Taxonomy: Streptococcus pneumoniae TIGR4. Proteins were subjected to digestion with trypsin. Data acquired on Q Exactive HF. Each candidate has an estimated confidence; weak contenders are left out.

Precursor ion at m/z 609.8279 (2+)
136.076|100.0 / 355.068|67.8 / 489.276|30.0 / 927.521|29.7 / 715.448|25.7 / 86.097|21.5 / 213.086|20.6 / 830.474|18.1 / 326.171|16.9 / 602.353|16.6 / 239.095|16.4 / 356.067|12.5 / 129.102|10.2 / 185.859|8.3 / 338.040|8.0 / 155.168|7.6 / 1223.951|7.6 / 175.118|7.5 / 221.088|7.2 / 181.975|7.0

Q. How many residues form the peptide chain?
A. 12 residues.

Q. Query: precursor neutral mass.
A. 1217.641 Da, from (m/z − 1.00728) × 2.

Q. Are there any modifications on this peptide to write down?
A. No.

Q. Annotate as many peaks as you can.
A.
175.12 → y1 +R
489.28 → y5
602.35 → y6 +L
715.45 → y7 +L
830.47 → y8 +D
927.52 → y9 +P
213.09 → internal PD
326.17 → internal PDL
86.10 → imm(L/I)
136.08 → imm(Y)

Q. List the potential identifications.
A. GAYPDLLSAGVR
Confidence: 0.99

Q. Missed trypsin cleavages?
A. Zero missed sites.

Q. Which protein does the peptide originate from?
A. Cardiolipin synthase (cls, A0A0H2UND2), residues 372 to 383.

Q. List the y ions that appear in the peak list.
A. y1, y5, y6, y7, y8 and y9.